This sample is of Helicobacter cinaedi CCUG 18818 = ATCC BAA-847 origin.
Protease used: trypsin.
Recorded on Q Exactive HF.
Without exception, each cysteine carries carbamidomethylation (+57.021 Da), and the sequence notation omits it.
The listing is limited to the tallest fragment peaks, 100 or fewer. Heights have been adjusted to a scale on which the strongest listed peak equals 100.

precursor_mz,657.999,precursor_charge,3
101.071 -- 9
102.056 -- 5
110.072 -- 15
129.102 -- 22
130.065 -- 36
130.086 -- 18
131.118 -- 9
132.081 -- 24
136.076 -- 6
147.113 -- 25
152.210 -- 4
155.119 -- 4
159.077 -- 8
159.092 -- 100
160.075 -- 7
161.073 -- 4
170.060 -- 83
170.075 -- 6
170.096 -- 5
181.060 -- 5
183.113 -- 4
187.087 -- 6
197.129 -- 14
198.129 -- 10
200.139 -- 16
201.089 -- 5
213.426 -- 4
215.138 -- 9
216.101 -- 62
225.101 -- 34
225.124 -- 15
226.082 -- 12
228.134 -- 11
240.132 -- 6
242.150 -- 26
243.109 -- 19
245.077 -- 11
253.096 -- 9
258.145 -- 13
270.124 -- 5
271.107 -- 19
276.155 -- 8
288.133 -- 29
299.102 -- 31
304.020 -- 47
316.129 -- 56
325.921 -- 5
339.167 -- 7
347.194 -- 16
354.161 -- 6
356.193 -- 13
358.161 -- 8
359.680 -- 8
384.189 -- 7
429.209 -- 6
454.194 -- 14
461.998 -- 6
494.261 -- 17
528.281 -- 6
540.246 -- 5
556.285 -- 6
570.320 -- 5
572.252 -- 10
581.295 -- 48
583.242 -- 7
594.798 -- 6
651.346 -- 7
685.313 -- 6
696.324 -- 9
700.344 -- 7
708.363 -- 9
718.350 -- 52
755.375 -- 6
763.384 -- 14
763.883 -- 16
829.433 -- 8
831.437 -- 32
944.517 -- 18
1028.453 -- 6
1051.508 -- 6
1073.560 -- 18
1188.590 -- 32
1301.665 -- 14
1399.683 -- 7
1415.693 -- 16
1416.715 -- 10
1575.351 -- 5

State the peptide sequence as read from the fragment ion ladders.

With a charge of 3+, the precursor at m/z 657.999 amounts to 1970.975 Da as a neutral molecule.

Reading the y ions from the C-terminus, with water plus a proton (19.018) as the start:
y1 147.113: +128.095 = K
y2 276.155: +129.042 = E
y3 347.194: +71.039 = A
y4 494.261: +147.067 = F
y5 581.295: +87.034 = S
y6 718.350: +137.055 = H
y7 831.437: +113.087 = L/I
y8 944.517: +113.080 = L/I
y9 1073.560: +129.043 = E
y10 1188.590: +115.030 = D
y11 1301.665: +113.075 = L/I
Difference between MH+ and the last y ion: 670.32 = a gap (residues unknown)

b series, reading in from the N-terminus, initial value a proton (1.007):
b2 316.129: +315.122 = perhaps E + W (order unknown)
b3 429.209: +113.080 = L/I
b ion 1028.453: +599.244 = a gap (residues unknown)

The complement of y 1301.665 lies 242.12 from b 429.209: perhaps E + L/I, or N + Q (order unknown)

So far the sequence reads {315.122}L{242.12}LDELLHSFAEK, with masses in place of the unread parts. L stands for leucine or isoleucine, which have the same mass.

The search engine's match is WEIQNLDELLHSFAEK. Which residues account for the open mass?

WE accounts for the 315.122 gap (calc. 315.122).
QN accounts for the 242.12 gap (calc. 242.102).
The whole peptide comes to 1970.974 Da, against 1970.975 measured.

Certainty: high, 99%
Assigned peaks:
ion	m/z
immonium Q	101.07
immonium E	102.06
immonium H	110.07
y1-H2O	129.10
y1-NH3	130.09
y1	147.11
immonium W	159.09
NL-CO internal	200.14
AE internal	201.09
NL internal	228.13
IQ internal	242.15
QN internal	243.11
DE internal	245.08
y2-H2O	258.15
y2	276.16
a2	288.13
b2	316.13
y3	347.19
IQN internal	356.19
LDE internal	358.16
y6(2+)	359.68
b3	429.21
y4	494.26
y9-H2O(2+)	528.28
b4-NH3	540.25
y5	581.30
y10(2+)	594.80
y11(2+)	651.35
y6-H2O	700.34
y12(2+)	708.36
y6	718.35
y13-H2O(2+)	763.38
y13-NH3(2+)	763.88
y7	831.44
y8	944.52
b8	1028.45
y9	1073.56
y10	1188.59
y11	1301.67